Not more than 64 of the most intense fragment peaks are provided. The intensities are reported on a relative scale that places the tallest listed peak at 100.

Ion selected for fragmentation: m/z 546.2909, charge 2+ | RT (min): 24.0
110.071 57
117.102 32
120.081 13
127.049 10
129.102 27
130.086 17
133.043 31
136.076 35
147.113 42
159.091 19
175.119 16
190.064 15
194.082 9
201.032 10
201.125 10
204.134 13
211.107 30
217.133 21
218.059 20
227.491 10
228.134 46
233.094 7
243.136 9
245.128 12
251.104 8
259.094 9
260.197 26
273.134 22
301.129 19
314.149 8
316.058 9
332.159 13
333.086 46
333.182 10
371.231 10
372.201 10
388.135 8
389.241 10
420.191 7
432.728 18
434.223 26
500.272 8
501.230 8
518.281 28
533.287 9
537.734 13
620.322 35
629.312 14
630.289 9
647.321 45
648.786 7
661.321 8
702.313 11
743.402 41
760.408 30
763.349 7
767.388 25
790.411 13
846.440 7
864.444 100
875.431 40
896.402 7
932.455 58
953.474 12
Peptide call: VQPFSVTEGK - firm
Calculated mass: 1090.5659 Da
Precursor error: +1.3 ppm
Bond coverage: 8 of 9
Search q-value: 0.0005
Protein match: Lysosome-associated membrane glycoprotein 2 (LAMP2, F6RXB9)
Species: Bos taurus
Order taken from the database: V1-Q2
Fragment ions:
mz,ion
120.081,Imm-F
129.102,y1-H2O
130.086,y1-NH3
147.113,y1
204.134,y2
211.107,b2-NH3
228.134,b2
314.149,int. PFS-H2O
332.159,int. PFS
333.182,y3
432.728,y8^2
434.223,y4
533.287,y5
620.322,y6
661.321,int. PFSVTE
767.388,y7
846.440,y8-H2O
864.444,y8
Likely co-fragmented peptide: C[Carbamidomethyl]GDLEEELK/2 at m/z 546.75, with b2 218.059, y2 260.197, b3 333.086, y3 389.241, y4 518.281, y5 647.321, y6 760.408, y7 875.431, y8 932.455

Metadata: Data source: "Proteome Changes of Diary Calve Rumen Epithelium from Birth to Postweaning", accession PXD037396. Sample organism: Bos taurus. Sample conditions: strain: Holstein; material: rumen epithelium. The digest was prepared with trypsin. Fragmentation was carried out by HCD, with Q Exactive HF as the instrument.